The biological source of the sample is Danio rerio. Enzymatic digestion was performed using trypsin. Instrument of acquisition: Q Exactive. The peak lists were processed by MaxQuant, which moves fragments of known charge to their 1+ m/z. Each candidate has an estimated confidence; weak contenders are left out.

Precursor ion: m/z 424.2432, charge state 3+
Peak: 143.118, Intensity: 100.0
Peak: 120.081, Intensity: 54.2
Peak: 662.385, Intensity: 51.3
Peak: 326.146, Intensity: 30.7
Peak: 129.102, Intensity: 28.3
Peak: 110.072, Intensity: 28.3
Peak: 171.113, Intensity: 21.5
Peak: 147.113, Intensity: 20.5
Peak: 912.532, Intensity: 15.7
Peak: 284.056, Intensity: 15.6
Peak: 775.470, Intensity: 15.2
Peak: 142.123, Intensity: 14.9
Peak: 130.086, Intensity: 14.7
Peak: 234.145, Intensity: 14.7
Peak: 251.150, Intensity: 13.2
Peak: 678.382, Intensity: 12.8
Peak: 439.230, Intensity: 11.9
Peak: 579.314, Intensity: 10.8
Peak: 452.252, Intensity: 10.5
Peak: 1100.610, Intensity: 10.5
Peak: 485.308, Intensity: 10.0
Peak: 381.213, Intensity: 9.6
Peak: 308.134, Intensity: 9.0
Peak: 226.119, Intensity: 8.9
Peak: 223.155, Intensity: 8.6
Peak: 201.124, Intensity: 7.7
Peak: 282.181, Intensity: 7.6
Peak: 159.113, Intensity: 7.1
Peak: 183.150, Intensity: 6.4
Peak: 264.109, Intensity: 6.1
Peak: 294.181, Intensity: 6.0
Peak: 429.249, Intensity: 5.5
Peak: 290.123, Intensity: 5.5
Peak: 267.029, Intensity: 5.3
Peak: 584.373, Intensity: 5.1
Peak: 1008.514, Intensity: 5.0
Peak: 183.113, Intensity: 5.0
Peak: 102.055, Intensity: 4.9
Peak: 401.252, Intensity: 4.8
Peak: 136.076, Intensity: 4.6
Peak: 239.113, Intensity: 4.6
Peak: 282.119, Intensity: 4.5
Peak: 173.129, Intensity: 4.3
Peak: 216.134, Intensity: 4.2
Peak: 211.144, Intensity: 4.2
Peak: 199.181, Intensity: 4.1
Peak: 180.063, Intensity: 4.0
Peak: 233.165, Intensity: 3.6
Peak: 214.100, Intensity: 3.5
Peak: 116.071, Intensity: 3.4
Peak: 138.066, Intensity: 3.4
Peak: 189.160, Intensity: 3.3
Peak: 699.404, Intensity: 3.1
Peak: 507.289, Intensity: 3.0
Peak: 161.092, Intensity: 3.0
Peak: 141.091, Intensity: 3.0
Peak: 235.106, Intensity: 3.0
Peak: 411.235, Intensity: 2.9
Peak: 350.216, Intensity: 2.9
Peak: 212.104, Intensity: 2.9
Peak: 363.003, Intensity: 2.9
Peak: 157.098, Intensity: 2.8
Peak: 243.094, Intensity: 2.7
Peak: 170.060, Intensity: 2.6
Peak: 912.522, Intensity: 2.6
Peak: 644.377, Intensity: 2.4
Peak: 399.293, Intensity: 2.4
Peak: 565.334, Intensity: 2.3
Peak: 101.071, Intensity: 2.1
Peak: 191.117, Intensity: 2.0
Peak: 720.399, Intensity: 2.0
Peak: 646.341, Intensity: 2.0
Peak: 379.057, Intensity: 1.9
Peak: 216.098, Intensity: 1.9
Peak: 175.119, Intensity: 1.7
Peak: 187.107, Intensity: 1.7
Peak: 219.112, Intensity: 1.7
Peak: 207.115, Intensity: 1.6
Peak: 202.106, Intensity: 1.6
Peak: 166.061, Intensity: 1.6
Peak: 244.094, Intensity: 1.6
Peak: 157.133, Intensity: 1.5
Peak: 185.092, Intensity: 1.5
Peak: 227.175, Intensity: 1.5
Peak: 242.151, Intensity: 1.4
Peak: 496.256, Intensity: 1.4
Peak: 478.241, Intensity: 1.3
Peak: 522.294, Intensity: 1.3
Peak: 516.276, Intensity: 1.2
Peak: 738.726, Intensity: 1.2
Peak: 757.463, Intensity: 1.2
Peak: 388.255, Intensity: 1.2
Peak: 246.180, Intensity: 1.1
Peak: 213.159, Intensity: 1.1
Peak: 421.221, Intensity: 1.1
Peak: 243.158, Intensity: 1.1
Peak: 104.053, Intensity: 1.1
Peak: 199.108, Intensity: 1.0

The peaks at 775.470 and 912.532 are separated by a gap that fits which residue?
Gap: 137.062 | Match: histidine (H) | Residue mass: 137.059

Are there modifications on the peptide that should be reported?
Nope.

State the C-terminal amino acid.
It is lysine (K).

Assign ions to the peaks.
[(110.072, "imm. H"), (120.081, "imm. F"), (129.102, "y1-H2O"), (130.086, "y1-NH3"), (143.118, "a2"), (147.113, "y1"), (159.113, "internal VS-CO"), (171.113, "b2"), (183.150, "internal LP-CO"), (187.107, "internal VS"), (191.117, "internal AF-CO"), (207.115, "internal FS-CO"), (211.144, "internal LP"), (216.134, "y2-H2O"), (219.112, "internal AF"), (223.155, "internal HL-CO"), (234.145, "y2"), (235.106, "internal FS"), (239.113, "internal TH"), (251.150, "internal HL"), (282.181, "internal PLA"), (308.134, "internal STH-H2O"), (326.146, "internal STH"), (381.213, "y3"), (429.249, "internal PLAF"), (439.230, "internal STHL"), (452.252, "y4"), (478.241, "b5-H2O"), (496.256, "b5"), (507.289, "y9++"), (565.334, "y5"), (644.377, "y6-H2O"), (662.385, "y6"), (757.463, "y7-H2O"), (775.470, "y7"), (912.532, "y8"), (1100.610, "y10")]

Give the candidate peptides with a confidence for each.
* AVSTHLPLAFSK (confidence 99%)

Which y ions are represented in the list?
y1, y2, y3, y4, y5, y6, y7, y8, y9 and y10.

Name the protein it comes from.
Dehydrogenase/reductase SDR family member 12 (dhrs12, Q0D284), residues 285 to 296.

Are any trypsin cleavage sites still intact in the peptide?
No missed cleavages.

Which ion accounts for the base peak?
The ion a2 gives the peak at m/z 143.118; it corresponds to the first 2 residues (AV), charge 1+, minus CO.